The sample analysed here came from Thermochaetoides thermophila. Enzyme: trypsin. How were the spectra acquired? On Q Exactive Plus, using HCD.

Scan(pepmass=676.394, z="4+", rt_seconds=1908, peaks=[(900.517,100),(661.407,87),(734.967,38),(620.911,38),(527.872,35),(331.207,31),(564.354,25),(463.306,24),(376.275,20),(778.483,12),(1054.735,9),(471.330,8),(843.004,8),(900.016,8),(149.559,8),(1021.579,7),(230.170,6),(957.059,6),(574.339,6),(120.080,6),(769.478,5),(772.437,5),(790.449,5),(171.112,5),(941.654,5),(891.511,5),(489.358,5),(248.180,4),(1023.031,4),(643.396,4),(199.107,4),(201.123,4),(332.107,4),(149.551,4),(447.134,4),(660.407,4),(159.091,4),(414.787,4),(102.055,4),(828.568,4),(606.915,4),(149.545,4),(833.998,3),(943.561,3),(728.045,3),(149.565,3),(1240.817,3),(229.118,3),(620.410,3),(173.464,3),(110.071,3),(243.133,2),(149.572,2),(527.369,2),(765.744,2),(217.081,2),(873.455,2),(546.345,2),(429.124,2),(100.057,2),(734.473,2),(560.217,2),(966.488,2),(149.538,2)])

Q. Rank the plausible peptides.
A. [TMT6plex]-K[TMT6plex]LQILWIDSEDLEPTSK[TMT6plex]
Conf.: secure

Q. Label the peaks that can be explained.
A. imm(E) (102.06) | imm(W) (159.09) | internal PT-CO (171.11) | internal PT (199.11) | internal ID-CO (201.12) | internal SE (217.08) | internal ID (229.12) | intact tag (230.17) | internal LE (243.13) | y4 2+ (331.21) | internal DSE (332.11) | y1 (376.28) | b3 2+ (414.79) | internal DSED (447.13) | y2 (463.31) | b4 2+ (471.33) | b5 2+ (527.87) | y3-H2O (546.35) | y3 (564.35) | b6 2+ (620.91) | y4-H2O (643.40) | y4 (661.41) | b8 2+ (734.97) | b9-H2O 2+ (769.48) | y5-H2O (772.44) | b9 2+ (778.48) | y5 (790.45) | b3 (828.57) | b10-H2O 2+ (834.00) | b10 2+ (843.00) | b11-H2O 2+ (891.51) | b11 2+ (900.52) | b4 (941.65) | b12 2+ (957.06) | b13 2+ (1021.58) | b5 (1054.74) | b6 (1240.82)

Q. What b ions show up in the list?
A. b3, b4, b5, b6, b8, b9, b10, b11, b12 and b13.

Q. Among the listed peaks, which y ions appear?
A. y1, y2, y3, y4 and y5.

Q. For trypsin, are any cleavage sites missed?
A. Count: 1. Location: after K1.